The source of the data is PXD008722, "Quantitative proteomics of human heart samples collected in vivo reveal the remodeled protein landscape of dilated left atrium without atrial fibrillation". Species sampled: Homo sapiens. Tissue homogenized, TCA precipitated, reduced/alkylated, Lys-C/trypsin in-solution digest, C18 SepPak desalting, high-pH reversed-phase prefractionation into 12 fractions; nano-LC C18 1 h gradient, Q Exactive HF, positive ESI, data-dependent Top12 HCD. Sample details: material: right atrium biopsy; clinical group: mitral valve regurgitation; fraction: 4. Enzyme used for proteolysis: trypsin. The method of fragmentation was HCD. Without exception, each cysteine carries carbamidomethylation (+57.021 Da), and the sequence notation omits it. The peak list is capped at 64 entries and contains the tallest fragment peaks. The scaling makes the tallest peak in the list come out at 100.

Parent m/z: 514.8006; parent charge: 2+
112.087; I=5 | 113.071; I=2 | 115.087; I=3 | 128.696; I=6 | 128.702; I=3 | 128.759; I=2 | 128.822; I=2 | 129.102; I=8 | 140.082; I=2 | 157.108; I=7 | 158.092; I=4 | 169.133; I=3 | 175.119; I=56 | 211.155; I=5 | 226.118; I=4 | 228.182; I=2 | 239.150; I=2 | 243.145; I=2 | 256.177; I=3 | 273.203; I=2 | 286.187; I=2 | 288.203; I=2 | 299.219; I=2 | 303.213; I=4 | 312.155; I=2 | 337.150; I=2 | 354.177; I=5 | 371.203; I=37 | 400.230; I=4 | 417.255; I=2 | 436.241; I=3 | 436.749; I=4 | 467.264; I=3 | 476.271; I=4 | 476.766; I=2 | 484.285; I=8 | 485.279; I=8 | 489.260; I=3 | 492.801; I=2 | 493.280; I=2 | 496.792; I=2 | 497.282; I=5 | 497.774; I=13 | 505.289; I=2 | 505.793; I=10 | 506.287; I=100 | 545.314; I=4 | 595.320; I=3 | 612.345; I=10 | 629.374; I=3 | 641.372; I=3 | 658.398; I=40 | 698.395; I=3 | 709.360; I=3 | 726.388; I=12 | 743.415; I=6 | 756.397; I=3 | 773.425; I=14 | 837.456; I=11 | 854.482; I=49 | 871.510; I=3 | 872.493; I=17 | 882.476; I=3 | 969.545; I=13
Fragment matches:
- 175.119: y1
- 303.213: y2
- 417.255: y3
- 545.314: y4
- 658.398: y5
- 773.425: y6
- 872.493: y7
- 436.749: y7^2
- 256.177: b2
- 371.203: b3
- 484.285: b4
- 612.345: b5
- 726.388: b6
- 854.482: b7
- 157.108: y1-H2O
- 158.092: y1-NH3
- 286.187: y2-NH3
- 400.230: y3-NH3
- 641.372: y5-NH3
- 756.397: y6-NH3
- 239.150: b2-NH3
- 354.177: b3-NH3
- 467.264: b4-NH3
- 595.320: b5-NH3
- 709.360: b6-NH3
- 837.456: b7-NH3
- 228.182: a2
- 698.395: a6
- 505.793: precursor-H2O^2
- 506.287: precursor-NH3^2
- 243.145: int. NK
- 112.087: imm. R-NH3
Leading candidate: RVDIQNKR
Posterior probability: 0.99
Other candidates: none in contention
PTMs: none | Calculated monoisotopic mass: 1027.5887 Da | Precursor error: -2.0 ppm | Matched intensity: 77% | Bonds covered: 7 of 7 | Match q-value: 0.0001 | From protein: Transcriptional activator protein Pur-alpha (PURA, Q00577) | Location: 65-72 | Organism: Homo sapiens | Stretches of unproven order: none